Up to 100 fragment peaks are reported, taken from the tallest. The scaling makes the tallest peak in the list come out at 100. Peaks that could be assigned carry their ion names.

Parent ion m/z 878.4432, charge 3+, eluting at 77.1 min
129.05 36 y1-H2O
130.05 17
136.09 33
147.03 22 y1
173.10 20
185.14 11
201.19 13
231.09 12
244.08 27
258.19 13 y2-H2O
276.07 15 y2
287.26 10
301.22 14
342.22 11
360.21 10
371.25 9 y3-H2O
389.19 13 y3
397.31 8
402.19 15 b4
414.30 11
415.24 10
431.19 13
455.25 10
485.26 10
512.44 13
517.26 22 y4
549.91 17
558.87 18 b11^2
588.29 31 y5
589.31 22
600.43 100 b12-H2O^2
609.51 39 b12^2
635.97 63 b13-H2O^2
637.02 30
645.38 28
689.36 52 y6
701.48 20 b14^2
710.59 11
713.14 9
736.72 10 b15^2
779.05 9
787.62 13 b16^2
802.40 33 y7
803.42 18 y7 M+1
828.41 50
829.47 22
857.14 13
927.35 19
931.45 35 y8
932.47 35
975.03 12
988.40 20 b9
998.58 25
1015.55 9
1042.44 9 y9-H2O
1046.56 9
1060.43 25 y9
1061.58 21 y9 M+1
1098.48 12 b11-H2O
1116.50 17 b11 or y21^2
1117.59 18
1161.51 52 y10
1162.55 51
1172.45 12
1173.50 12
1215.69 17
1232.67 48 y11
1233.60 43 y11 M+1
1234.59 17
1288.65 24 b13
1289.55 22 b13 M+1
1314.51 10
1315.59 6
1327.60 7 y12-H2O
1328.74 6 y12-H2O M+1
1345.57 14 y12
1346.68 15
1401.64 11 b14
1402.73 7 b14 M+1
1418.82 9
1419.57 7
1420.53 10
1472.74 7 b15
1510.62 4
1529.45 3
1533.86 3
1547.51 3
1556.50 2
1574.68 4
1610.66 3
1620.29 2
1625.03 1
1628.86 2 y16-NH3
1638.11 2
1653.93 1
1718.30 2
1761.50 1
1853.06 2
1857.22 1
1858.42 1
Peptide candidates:
1. TGQDTEKDLGATAIATEEITAQLEK 0.99
Calculated monoisotopic mass: 2632.3079 Da; Precursor mass error: -0.1 ppm; Explained intensity: 54%; Bonds covered: 16 of 24

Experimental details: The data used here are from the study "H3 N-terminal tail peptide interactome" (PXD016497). Sampled organism(s): Xenopus laevis. The sample: material: egg extract; extract: biotinylated H3.3 N-terminal tail peptide pull-down, streptavidin beads. The protease here was trypsin. How were the spectra acquired? On Orbitrap Fusion, using HCD. Low-resolution MS/MS; allow 0.5 m/z on fragment masses.